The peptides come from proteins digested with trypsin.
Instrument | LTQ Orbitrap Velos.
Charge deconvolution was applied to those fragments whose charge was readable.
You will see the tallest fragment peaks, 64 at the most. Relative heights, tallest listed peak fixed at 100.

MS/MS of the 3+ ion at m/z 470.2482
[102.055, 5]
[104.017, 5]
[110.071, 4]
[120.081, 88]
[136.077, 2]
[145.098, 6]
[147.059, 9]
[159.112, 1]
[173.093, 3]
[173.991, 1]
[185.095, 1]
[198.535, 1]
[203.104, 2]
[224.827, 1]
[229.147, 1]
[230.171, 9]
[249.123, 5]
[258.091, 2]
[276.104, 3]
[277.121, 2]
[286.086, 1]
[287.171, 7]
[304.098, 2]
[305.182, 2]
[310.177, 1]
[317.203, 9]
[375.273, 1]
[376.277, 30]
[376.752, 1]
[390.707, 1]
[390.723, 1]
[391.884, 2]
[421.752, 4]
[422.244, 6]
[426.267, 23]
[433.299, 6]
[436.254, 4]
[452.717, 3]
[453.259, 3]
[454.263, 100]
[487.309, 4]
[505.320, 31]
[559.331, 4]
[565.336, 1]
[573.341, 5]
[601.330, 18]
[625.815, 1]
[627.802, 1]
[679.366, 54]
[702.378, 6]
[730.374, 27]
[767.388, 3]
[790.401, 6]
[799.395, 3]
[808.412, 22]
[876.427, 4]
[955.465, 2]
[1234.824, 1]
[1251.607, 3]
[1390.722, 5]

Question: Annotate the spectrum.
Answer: 102.055 -> E immonium, 110.071 -> H immonium, 120.081 -> F immonium, 230.171 -> tag ion, 249.123 -> int. FE-CO, 276.104 -> int. EC[+71.0371]-CO, 277.121 -> int. FE, 286.086 -> int. EC[+71.0371]-H2O, 304.098 -> int. EC[+71.0371], 317.203 -> b_1, 376.277 -> y_1, 426.267 -> a_2, 436.254 -> b_2-H2O, 452.717 -> b_5 2+, 454.263 -> b_2, 487.309 -> y_2-H2O, 505.320 -> y_2, 573.341 -> a_3, 601.330 -> b_3, 679.366 -> y_3, 702.378 -> a_4, 730.374 -> b_4, 790.401 -> y_4-H2O, 808.412 -> y_4

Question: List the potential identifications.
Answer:
1. [+229.1629]-SHFEC[+71.0371]EK[+229.1629] (confident, 99%)